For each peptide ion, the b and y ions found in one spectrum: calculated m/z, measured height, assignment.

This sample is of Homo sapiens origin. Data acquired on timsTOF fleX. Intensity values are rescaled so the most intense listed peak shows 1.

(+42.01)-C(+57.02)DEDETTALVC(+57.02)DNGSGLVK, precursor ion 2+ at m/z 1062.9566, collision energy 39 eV
1563.7683/0.47 y15
1434.7257/0.62 y14
1333.6780/0.41 y13
1232.6304/0.47 y12
1176.4725/0.36 b10
1161.5933/0.21 y11
1077.4041/0.75 b9
1048.5092/0.77 y10
964.3200/0.78 b8
949.4407/0.62 y9
893.2829/0.26 b7
792.2352/0.70 b6
789.4101/0.81 y8
691.1876/0.81 b5
674.3832/1.00 y7
562.1450/0.89 b4

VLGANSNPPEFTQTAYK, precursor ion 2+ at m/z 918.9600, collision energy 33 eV
1496.7017/0.64 y13
1382.6587/0.94 y12
1295.6266/0.76 y11
1181.5837/0.99 y10
753.3890/0.54 b8
656.3362/1.00 b7
542.2933/0.53 b6
381.2133/0.68 y3
341.2183/0.85 b4

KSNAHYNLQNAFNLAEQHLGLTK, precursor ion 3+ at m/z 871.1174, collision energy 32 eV
1223.6743/0.38 y11
1198.6089/0.35 y21^2+
1182.5958/0.44 b21^2+
1170.5651/0.17 b10
1141.5874/0.28 y20^2+
1106.0688/0.58 y19^2+
1097.5431/0.47 b19^2+
996.5473/0.52 y9
925.5101/0.26 y8
908.4423/0.42 b16^2+
808.4024/0.48 b14^2+
694.8389/1.00 b12^2+
668.4090/0.39 y6
621.3047/0.79 b11^2+
612.3408/0.57 y11^2+
555.3193/0.77 y10^2+
538.2732/0.36 b5
528.7647/0.84 b9^2+
418.2660/0.46 y4
401.2143/0.70 b4
351.1719/0.36 b6^2+
248.1605/0.50 y2

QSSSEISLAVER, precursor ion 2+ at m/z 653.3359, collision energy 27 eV
1090.5739/0.90 y10
916.5098/0.67 y8
787.4672/0.49 y7
719.3206/0.50 b7
674.3832/1.00 y6
587.3511/0.76 y5
474.2671/0.88 y4
403.2299/0.82 y3

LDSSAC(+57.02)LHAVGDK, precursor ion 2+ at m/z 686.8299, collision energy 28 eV
1226.5470/0.17 b12
1144.5415/0.35 y11
1057.5095/0.69 y10
1054.4987/0.42 b10
955.4302/0.53 b9
899.4404/0.54 y8
884.3931/0.07 b8
747.3342/0.37 b7
739.4097/0.35 y7
626.3256/1.00 y6
489.2668/0.34 y5
418.2296/0.17 y4

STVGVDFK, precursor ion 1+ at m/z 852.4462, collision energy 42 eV
765.4141/0.53 y7
664.3665/0.72 y6
565.2980/0.30 y5
559.2722/0.80 b6
409.2082/1.00 y3
345.1768/0.81 b4
288.1554/0.54 b3

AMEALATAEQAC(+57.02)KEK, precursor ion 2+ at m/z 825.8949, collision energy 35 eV
1504.6770/0.50 b14
1319.6624/0.51 y12
1135.5413/0.12 y10
1064.5040/0.72 y9
963.4564/0.91 y8
892.4193/0.93 y7
888.4131/0.22 b9
763.3767/0.56 y6
587.2858/1.00 b6
516.2487/0.83 b5
403.1646/0.40 b4

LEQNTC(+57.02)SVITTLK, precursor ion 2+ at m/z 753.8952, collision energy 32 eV
1393.6992/0.14 y12
1360.6777/0.11 b12
1264.6566/0.25 y11
1247.5936/0.16 b11
1146.5459/0.16 b10
1136.5980/0.34 y10
1045.4983/0.24 b9
1022.5551/0.33 y9
932.4142/0.27 b8
921.5074/0.24 y8
833.3458/0.24 b7
761.4767/0.47 y7
746.3138/0.32 b6
674.4447/0.20 y6
586.2831/0.51 b5
575.3763/0.61 y5
485.2354/0.36 b4
462.2922/1.00 y4
371.1925/0.37 b3
361.2445/0.66 y3
260.1969/0.18 y2
243.1339/0.39 b2

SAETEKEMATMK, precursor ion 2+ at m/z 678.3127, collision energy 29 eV
1209.5126/0.50 b11
1197.5490/0.44 y10
967.4587/0.44 y8
838.4161/0.36 y7
775.3469/0.67 b7
710.3212/0.64 y6
581.2786/0.76 y5
379.2010/1.00 y3

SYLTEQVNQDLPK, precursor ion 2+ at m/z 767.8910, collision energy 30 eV
1291.6165/0.40 b11
1284.6794/0.42 y11
1178.5323/0.17 b10
1171.5953/0.77 y10
1070.5476/0.39 y9
1063.5055/0.61 b9
941.5051/0.82 y8
935.4469/0.32 b8
821.4040/0.55 b7
813.4465/0.61 y7
722.3356/0.34 b6
714.3781/1.00 y6
600.3351/0.30 y5
594.2770/0.37 b5
472.2766/0.46 y4
465.2344/0.56 b4
364.1867/0.46 b3
357.2496/0.55 y3
244.1656/0.48 y2